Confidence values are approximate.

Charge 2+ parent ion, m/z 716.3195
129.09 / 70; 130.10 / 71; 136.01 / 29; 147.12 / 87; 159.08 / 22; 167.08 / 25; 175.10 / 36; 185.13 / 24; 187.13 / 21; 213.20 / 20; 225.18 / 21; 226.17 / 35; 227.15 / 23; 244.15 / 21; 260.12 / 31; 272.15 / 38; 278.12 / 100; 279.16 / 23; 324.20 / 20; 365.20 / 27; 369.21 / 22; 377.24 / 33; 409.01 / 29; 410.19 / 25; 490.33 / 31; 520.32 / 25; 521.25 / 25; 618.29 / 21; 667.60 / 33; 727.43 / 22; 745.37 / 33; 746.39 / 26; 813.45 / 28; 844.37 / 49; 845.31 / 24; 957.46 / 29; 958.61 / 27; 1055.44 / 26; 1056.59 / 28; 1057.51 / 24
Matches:
- (-18.01)-EDS(+79.97)PQSHVLVMK	0.70
- (-18.01)-EDSPQS(+79.97)HVLVMK	0.25
Protein: Sodium/potassium-transporting ATPase subunit alpha-2 (Atp1a2, Q6PIE5)
Protein positions: 494-505
Precursor neutral mass: 1430.624 Da
Fragment ions (first sequence): 147.12 [y1]; 278.12 [y2]; 377.24 [y3]; 490.33 [y4]; 813.45 [y7]; 1055.44 [b9]; 129.09 [y1-H2O]; 130.10 [y1-NH3]; 260.12 [y2-H2O]; 745.37 [b7-H3PO4]; 844.37 [b8-H3PO4]; 957.46 [b9-H3PO4]; 1056.59 [b10-H3PO4]; 667.60 [parent-H3PO4^2+]; 845.31 [b8-H3PO4 isotope]; 1057.51 [b10-H3PO4 isotope]

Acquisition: The origin of the sample is Mus musculus. Spectrometer: Orbitrap Fusion Lumos. MS2 resolution: low (0.5 m/z tolerance).